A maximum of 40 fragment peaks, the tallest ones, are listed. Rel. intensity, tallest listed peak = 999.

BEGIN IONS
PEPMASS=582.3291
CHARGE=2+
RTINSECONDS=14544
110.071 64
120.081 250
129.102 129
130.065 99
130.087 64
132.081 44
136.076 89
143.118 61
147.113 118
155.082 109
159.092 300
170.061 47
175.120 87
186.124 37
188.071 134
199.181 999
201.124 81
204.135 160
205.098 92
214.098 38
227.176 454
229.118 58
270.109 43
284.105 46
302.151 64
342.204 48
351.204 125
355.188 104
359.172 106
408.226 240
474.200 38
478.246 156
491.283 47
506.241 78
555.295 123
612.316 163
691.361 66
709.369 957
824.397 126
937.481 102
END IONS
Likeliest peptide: LLLDPGFGFGK, 0.50; or IILDPGFGFGK, 0.50
Mass alone cannot separate the I and L versions.
Neutral mass: 1162.644 Da
Ions assigned (first sequence): 199.181 a2 | 709.369 y7 | 227.176 b2 | 120.081 imm(F) | 408.226 y4 | 612.316 y6 | 204.135 y2 | 129.102 y1-H2O | 824.397 y8 | 351.204 y3 | 555.295 y5 | 147.113 y1 | 155.082 PG internal | 359.172 PGFG internal | 355.188 y7²⁺ | 937.481 y9 | 205.098 GF internal | 201.124 LD-CO internal | 506.241 PGFGF internal | 302.151 PGF internal | 130.087 y1-NH3 | 229.118 LD internal | 342.204 LLD internal | 270.109 DPG internal | 186.124 y2-H2O

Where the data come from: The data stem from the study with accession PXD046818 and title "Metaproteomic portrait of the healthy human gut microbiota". Sample conditions: organism: human gut metagenome; material: feces; clinical group: healthy. Proteolysis: trypsin. The peptide ions were fragmented by HCD; the mass spectrometer was orbitrap.